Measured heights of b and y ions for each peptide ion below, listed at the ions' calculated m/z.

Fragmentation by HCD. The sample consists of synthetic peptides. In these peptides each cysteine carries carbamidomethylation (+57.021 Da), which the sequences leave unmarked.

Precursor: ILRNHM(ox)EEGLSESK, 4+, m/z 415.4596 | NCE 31
m=147.113 i=17 [y1]
m=225.613 i=7 [y4 2+]
m=234.145 i=54 [y2]
m=317.693 i=9 [b5 2+]
m=347.171 i=3 [b8 3+]
m=363.187 i=10 [y3]
m=383.277 i=3 [b3]
m=391.211 i=19 [b6 2+]
m=450.219 i=68 [y4]
m=455.732 i=24 [b7 2+]
m=497.319 i=3 [b4]
m=520.253 i=24 [b8 2+]
m=548.764 i=100 [b9 2+]
m=563.304 i=3 [y5]
m=605.306 i=3 [b10 2+]
m=620.325 i=4 [y6]
m=634.378 i=21 [b5]
m=781.414 i=4 [b6]
m=1096.520 i=1 [b9]

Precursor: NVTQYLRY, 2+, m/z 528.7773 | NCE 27
m=182.081 i=3 [y1]
m=214.119 i=22 [b2]
m=315.166 i=4 [b3]
m=338.182 i=5 [y2]
m=422.222 i=5 [y6 2+]
m=451.266 i=6 [y3]
m=606.288 i=1 [b5]
m=614.330 i=17 [y4]
m=742.388 i=20 [y5]
m=843.436 i=100 [y6]
m=875.473 i=2 [b7]
m=942.504 i=2 [y7]

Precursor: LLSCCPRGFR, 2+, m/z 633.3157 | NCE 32
m=175.119 i=100 [y1]
m=227.175 i=65 [b2]
m=314.207 i=10 [b3]
m=316.685 i=13 [y5 2+]
m=322.187 i=10 [y2]
m=379.209 i=37 [y3]
m=396.700 i=20 [y6 2+]
m=476.716 i=13 [y7 2+]
m=520.232 i=52 [y8 2+]
m=576.774 i=50 [y9 2+]
m=632.363 i=12 [y5]
m=887.423 i=15 [b7]
m=952.424 i=8 [y7]
m=1039.456 i=20 [y8]
m=1091.512 i=27 [b9]

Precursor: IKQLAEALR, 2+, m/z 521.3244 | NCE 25
m=175.119 i=4 [y1]
m=242.186 i=39 [b2]
m=288.203 i=2 [y2]
m=359.240 i=6 [y3]
m=370.245 i=18 [b3]
m=400.735 i=3 [y7 2+]
m=464.782 i=50 [y8 2+]
m=483.329 i=6 [b4]
m=488.283 i=9 [y4]
m=554.366 i=3 [b5]
m=559.320 i=26 [y5]
m=672.404 i=36 [y6]
m=683.409 i=2 [b6]
m=800.462 i=100 [y7]
m=867.530 i=2 [b8]
m=928.557 i=1 [y8]